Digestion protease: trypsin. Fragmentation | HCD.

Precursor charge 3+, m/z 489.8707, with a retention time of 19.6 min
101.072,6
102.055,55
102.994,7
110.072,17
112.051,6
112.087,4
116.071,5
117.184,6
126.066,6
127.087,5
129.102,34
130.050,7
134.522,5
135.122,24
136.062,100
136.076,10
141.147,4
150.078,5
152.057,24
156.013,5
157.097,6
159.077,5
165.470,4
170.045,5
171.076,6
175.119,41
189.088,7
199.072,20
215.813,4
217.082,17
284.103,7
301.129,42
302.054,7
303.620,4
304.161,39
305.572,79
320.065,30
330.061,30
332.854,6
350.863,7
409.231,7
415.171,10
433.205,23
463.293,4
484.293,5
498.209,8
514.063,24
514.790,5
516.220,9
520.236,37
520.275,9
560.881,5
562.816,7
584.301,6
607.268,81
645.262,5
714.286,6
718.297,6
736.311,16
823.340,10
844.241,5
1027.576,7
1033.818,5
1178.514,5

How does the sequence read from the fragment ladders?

The precursor is at m/z 489.8707, its charge is 3+, and its neutral mass is 1466.590 Da.

From the C-terminus, the y series, with water plus one proton (19.018) as its origin:
y1 175.119: +156.101 = R
y2 304.161: +129.042 = E
y3 433.205: +129.044 = E
y4 520.236: +87.031 = S
y5 607.268: +87.032 = S
y6 736.311: +129.043 = E
y7 823.340: +87.029 = S
Whole peptide (MH+) minus the last y ion: 644.26 = residues not identified by this step

b ladder, starting at 1.007 for a proton, read from the N-terminus:
b2 301.129: +300.122 = a gap (could be H + Y, or N + W, in either order)
b3 415.171: +114.042 = N
b4 516.220: +101.049 = T
b5 645.262: +129.042 = E

Putting the steps together: [gap 300.122]NTESESSEER. This is not a full sequence.

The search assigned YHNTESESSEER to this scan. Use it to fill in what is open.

300.122: YH, 300.122 by calculation
Total: 1466.591 Da calculated, 1466.590 Da from the precursor.

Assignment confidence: 99%
Peak annotations: y5 607.268, Imm-E 102.055, b2 301.129, y1 175.119, y2 304.161, y4 520.236, y3 433.205, Imm-H 110.072, y6 736.311, y7 823.340, b3 415.171, Imm-Y 136.076, b4 516.220, b4-H2O 498.209, y6-H2O 718.297, b6-H2O 714.286, b5 645.262, Imm-R-NH3 112.087